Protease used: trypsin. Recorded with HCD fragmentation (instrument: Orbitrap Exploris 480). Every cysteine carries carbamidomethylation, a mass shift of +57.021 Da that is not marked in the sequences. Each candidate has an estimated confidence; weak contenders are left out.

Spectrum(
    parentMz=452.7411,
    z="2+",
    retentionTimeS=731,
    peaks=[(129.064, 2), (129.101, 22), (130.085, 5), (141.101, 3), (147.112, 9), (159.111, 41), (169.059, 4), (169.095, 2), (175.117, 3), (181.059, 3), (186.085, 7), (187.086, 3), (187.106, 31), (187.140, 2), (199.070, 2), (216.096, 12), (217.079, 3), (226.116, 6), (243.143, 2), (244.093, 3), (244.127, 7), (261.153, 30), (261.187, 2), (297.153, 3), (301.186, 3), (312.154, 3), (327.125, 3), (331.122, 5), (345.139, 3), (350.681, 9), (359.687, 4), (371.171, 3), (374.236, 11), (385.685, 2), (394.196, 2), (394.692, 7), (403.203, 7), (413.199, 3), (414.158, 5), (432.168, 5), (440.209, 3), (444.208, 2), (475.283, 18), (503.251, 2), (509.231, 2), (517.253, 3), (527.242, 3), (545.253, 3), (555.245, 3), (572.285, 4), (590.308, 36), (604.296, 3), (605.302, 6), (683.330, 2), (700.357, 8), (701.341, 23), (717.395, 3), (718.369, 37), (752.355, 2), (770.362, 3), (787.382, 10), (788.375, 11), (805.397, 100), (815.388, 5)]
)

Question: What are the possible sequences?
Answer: {"VSQDTLNK": "very strong, 99%"}

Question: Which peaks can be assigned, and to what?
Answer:
| m/z | ion |
|---|---|
| 129.10 | y1-H2O |
| 130.09 | y1-NH3 |
| 147.11 | y1 |
| 159.11 | a2 |
| 169.10 | b2-H2O |
| 187.11 | b2 |
| 199.07 | int. DT-H2O |
| 216.10 | int. SQ |
| 217.08 | int. DT |
| 243.14 | y2-H2O |
| 244.13 | y2-NH3 |
| 261.15 | y2 |
| 297.15 | b3-H2O |
| 327.13 | int. QDT-H2O |
| 331.12 | int. SQD |
| 345.14 | int. QDT |
| 350.68 | y6-H2O^2+ |
| 359.69 | y6^2+ |
| 374.24 | y3 |
| 394.20 | y7-H2O^2+ |
| 394.69 | y7-NH3^2+ |
| 403.20 | y7^2+ |
| 432.17 | int. SQDT |
| 444.21 | int. DTLN |
| 475.28 | y4 |
| 590.31 | y5 |
| 700.36 | y6-H2O |
| 701.34 | y6-NH3 |
| 718.37 | y6 |
| 787.38 | y7-H2O |
| 788.38 | y7-NH3 |
| 805.40 | y7 |

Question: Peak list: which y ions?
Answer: y1, y2, y3, y4, y5, y6 and y7.

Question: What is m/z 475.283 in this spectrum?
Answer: The peak at m/z 475.283 is the ion y4, which here means the last 4 residues (TLNK), charge 1+.

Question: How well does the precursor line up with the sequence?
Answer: A theoretical m/z of 452.7404 puts the error at +1.6 ppm.

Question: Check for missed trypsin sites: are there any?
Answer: Zero missed sites.